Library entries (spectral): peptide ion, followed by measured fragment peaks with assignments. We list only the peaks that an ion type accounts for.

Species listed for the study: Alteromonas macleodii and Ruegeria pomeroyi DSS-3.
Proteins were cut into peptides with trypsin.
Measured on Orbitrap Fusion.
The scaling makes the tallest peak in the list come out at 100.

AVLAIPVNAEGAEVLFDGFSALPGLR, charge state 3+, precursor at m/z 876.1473
155.0812 4 int PG
157.1331 4 int LA-CO
169.1330 9 int PV-CO
171.1122 28 b2
175.1187 15 y1
185.1282 12 int LA
197.1281 10 int PV
201.0872 3 int AE
268.1646 3 int LPG
284.1963 64 b3
298.2118 8 int LAI
310.2111 3 int IPV
311.1707 18 int PVN
320.1215 4 int FDG
327.2379 13 a4
345.2233 3 y3
355.2335 94 b4
425.2530 12 y4-NH3
440.3227 9 a5
442.2765 100 y4
468.3175 30 b5
511.2509 9 int PVNAE
555.3588 26 y5
568.2692 3 int PVNAEG
626.4003 25 y6
713.4291 36 y7
860.4911 12 y8
917.5150 48 y9
1032.5411 30 y10
1162.5984 4 y11-NH3
1179.6146 36 y11
1235.6731 10 b13
1391.7622 5 y13
1520.8047 4 y14
1648.8468 7 y16
Posterior probability: 99%

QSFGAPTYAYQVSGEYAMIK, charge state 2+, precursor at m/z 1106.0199
171.1124 15 int PT-CO
181.0970 15 int PT-H2O
198.0869 18 b2-H2O
199.1070 14 int PT
216.0984 18 b2
235.1070 16 int SF
260.1960 11 y2
292.1281 28 int YQ
344.1581 22 int PTY-H2O
345.1560 18 b3-H2O
346.1375 32 b3-NH3
362.1712 14 int PTY
363.1646 26 b3
391.2374 14 y3
402.1732 18 b4-H2O
403.1601 60 b4-NH3
420.1861 11 b4
433.2076 31 int APTY
462.2735 13 y4
473.2141 32 b5-H2O
474.1988 21 b5-NH3
491.2220 16 b5
625.3389 22 y5
724.3245 20 int PTYAYQ
754.3754 11 y6
811.3958 20 y7
898.4312 51 y8
997.5051 38 y9
998.4946 14 y18(2+)
1097.5085 19 p-NH3(2+)
1125.5533 27 y10
1288.6196 42 y11
1359.6559 40 y12
1522.7273 20 y13
1720.8246 100 y15
Posterior probability: 99%

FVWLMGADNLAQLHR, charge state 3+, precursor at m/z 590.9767
159.0917 97 W immonium
175.1190 100 y1
219.1489 95 a2
247.1440 17 b2
425.2625 32 y3
553.3218 31 y4
613.3062 27 y11(2+)
624.3580 54 y5
754.3770 17 y13-NH3(2+)
851.4799 16 y7
852.4814 17 y7 13C
966.5125 16 y8
1094.5746 43 y10
1225.6156 12 y11
Posterior probability: 99%

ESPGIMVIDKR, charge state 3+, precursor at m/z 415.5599
155.0812 29 int PG
171.1123 8 int GI
175.1186 33 y1
189.0866 15 a2
199.0709 13 b2-H2O
203.1207 11 int MV-CO
217.0816 4 b2
217.1363 4 int IM-CO
231.1157 5 int MV
245.1312 3 int IM
266.1657 6 y4(2+)
268.1648 32 int PGI
286.1391 7 a3
286.1867 3 y2-NH3
302.1528 7 int GIM
303.2131 100 y2
315.6996 5 y5(2+)
328.1856 4 int VID
343.5348 35 y9(3+)
381.2193 14 y6(2+)
399.2047 23 int PGIM
401.2154 6 y3-NH3
418.2402 36 y3
437.7620 3 y7(2+)
466.2735 15 y8(2+)
498.2738 14 int PGIMV
514.7991 8 y9(2+)
531.3239 32 y4
630.3923 30 y5
761.4320 34 y6
874.5161 5 y7
931.5364 13 y8
Posterior probability: 99%

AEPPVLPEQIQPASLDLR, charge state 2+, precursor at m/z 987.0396
167.1171 2 int PP-CO
169.1330 8 int PV-CO
173.0916 2 a2
175.1187 10 y1
195.1121 4 int PP
197.1280 10 int PV
199.1076 2 int EP-CO
201.0865 5 b2
227.1014 3 int EP
242.1498 5 int QI
288.2024 42 y2
294.1805 28 int PPV
298.1388 2 b3
310.2118 6 int PVL
355.1584 7 int PEQ
407.2649 41 int PPVL
468.2463 4 int LPEQ
494.2593 4 b5
579.3504 2 a6
596.3010 6 int PEQIQ
603.3458 6 y5
607.3426 19 b6
626.3298 2 y11-H2O(2+)
683.8692 8 y12(2+)
740.4070 2 y13(2+)
771.4375 16 y7
886.9977 91 y16(2+)
899.4942 9 y8
1012.5780 7 y9
1140.6373 5 y10
1269.6650 4 y11
1349.7136 2 y12-NH3
1366.7313 100 y12
1479.7980 15 y13
1578.8716 4 y14
1675.9314 10 y15
Posterior probability: 99%